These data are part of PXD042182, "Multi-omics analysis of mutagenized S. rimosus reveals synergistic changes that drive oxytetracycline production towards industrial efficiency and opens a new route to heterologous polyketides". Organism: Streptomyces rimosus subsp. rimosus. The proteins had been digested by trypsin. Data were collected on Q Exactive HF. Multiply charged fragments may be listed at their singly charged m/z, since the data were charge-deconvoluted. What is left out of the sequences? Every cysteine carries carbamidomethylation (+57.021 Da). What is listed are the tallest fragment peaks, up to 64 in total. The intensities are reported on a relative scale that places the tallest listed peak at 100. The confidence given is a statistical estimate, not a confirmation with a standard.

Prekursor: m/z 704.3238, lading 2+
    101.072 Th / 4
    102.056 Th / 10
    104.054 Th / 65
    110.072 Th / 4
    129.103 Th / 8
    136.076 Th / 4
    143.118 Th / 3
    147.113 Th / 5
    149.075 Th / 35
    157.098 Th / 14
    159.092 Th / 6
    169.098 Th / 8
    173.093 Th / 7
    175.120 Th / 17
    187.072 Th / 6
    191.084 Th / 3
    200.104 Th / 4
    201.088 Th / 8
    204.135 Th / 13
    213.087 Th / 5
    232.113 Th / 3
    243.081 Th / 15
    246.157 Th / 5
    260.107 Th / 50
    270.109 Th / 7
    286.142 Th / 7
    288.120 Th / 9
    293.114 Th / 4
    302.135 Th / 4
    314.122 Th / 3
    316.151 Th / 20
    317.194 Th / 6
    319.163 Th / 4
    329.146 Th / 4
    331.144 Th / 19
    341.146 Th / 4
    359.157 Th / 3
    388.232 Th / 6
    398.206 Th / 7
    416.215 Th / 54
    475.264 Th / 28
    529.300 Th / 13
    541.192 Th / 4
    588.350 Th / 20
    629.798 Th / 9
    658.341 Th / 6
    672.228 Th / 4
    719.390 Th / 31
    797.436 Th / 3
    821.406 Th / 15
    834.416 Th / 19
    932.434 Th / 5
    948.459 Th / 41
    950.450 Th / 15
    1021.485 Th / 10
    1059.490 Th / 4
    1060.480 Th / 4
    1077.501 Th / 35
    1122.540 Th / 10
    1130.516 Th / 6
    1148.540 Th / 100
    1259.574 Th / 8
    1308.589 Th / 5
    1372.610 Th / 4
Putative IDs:
1. MQAENDMLSAAAR 99%
Modified residues: none | Molecular formula: C55H94N18O21S2 | Calculated monoisotopic mass: 1406.6282 Da | Precursor error: +3.4 ppm | Backbone bonds with an ion: 11 of 12 | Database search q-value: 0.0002 | Organism: Streptomyces rimosus | Neutral mass: 1406.633 Da | Order not fixed by the main ion series: M1-Q2
Peak identities: Q immonium at 101.07; E immonium at 102.06; M immonium at 104.05; int. AE-CO at 173.09; y_1 at 175.12; int. QA at 200.10; int. AE at 201.09; a_2 at 232.11; b_2-NH3 at 243.08; y_2 at 246.16; b_2 at 260.11; y_3 at 317.19; int. QAE at 329.15; b_3 at 331.14; y_4 at 388.23; y_5 at 475.26; y_6 at 588.35; y_12-H2O++ at 629.80; b_6-NH3 at 672.23; y_7 at 719.39; y_8 at 834.42; y_9 at 948.46; y_10-H2O at 1059.49; y_10-NH3 at 1060.48; y_10 at 1077.50; y_11 at 1148.54; y_12-NH3 at 1259.57